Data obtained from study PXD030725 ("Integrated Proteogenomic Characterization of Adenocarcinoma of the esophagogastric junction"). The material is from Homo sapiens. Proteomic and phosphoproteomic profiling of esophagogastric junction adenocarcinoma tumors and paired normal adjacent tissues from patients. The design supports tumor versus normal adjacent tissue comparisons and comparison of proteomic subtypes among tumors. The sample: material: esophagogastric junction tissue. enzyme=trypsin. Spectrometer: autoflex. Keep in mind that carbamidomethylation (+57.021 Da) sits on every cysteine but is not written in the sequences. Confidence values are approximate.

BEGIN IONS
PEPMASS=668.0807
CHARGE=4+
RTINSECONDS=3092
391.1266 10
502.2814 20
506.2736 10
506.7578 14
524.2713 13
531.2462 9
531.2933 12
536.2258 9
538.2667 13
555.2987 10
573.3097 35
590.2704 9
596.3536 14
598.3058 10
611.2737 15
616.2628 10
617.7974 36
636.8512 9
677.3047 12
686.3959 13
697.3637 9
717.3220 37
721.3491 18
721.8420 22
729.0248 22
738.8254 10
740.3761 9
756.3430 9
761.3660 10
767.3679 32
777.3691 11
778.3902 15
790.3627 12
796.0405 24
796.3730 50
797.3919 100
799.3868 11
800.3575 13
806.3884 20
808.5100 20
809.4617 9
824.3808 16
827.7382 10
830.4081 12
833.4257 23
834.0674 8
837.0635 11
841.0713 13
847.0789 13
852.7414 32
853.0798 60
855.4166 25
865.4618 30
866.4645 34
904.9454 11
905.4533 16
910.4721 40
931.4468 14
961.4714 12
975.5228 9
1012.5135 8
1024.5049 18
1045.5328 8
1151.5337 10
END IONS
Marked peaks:
| m/z | ion |
|---|---|
| 797.3919 | y7 |
| 853.0798 | y23(3+) M+1 |
| 796.3730 | y21(3+) M+1 |
| 910.4721 | y8 |
| 852.7414 | y23(3+) |
| 855.4166 | y15(2+) |
| 796.0405 | y21(3+) |
| 905.4533 | y16(2+) M+1 |
| 524.2713 | y9(2+) |
| 904.9454 | y16(2+) |
| 506.2736 | y4 |
| 756.3430 | y13(2+) |
| 740.3761 | y6 |
Suggested sequence: LGISN(+0.98)HTHVVVYDGEHLGSFYAPR - possible, 50%; LGISNHTHVVVYDGEHLGSFYAPR as its M+1 isotope - unlikely, 30%
Neutral mass: 2668.294 Da